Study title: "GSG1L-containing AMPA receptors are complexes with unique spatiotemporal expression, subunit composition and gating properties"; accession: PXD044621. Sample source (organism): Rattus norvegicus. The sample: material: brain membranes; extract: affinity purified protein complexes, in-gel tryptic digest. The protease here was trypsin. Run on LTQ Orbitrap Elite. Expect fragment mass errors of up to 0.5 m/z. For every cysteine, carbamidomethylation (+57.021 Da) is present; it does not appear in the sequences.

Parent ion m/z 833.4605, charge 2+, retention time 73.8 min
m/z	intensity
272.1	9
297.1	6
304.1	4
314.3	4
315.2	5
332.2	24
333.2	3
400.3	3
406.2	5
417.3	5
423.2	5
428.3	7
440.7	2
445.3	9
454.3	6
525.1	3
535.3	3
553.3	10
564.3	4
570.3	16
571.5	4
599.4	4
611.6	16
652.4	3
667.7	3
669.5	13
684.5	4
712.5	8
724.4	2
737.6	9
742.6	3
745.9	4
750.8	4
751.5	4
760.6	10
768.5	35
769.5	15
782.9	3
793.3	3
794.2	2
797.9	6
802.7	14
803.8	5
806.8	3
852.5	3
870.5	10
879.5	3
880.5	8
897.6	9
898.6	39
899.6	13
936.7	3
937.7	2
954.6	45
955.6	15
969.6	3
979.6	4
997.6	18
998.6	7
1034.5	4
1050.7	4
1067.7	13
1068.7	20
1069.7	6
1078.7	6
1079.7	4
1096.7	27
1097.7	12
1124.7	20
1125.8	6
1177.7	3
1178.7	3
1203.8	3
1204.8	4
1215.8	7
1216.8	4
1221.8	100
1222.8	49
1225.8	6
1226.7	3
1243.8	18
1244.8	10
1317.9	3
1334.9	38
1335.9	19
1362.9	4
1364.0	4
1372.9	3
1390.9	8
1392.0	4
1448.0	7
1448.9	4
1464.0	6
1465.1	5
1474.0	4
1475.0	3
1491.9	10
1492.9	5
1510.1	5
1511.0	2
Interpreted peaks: y3+ +FTR 423.2; y4+ +F 570.3; y5+ +V 669.5; y6+ +V 768.5; y7+ +E 897.6; y8+ +G 954.6; y9+ +L 1067.7; y10+ +G 1124.7; y11+ +P 1221.8; y11++ 611.6; y12+ +L 1334.9; b2+ +[Formyl]-FR 332.2; b3+ +L 445.3; b5+ +PG 599.4; b6+ +L 712.5; b8+ +GE 898.6; b9+ +V 997.6; b10+ +V 1096.7; b11+ +F 1243.8; b12+ +F 1390.9; b13+ +T 1491.9; y4-NH3+ 553.3; y5-NH3+ 652.4; y7-H2O+ 879.5; y9-NH3+ 1050.7; y11-H2O+ 1203.8; y11-NH3+ 1204.8; y12-NH3+ 1317.9; b2-H2O+ 314.3; b2-NH3+ 315.2; b3-NH3+ 428.3; b9-H2O+ 979.6; b10-H2O+ 1078.7; b11-H2O+ 1225.8; b12-H2O+ 1372.9; a3+ 417.3; a6+ 684.5; a8+ 870.5; a9+ 969.6; a10+ 1068.7; b8-H2O+ or y7-NH3+ 880.5; b8+ M+1 899.6; y8+ M+1 955.6; b9+ M+1 998.6; b10+ M+1 1097.7; y10+ M+1 1125.8; y11+ M+1 1222.8; b11+ M+1 1244.8; y12+ M+1 1335.9; b12+ M+1 1392.0; b13+ M+1 1492.9
Peptide: [Formyl]-FRLPGLGEVVFFTR, probability 0.90
Chemical formula: C80H120N20O19
Monoisotopic mass: 1664.9039 Da
Mass error: +1.6 ppm
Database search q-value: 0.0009
Observed mass: 1664.906 Da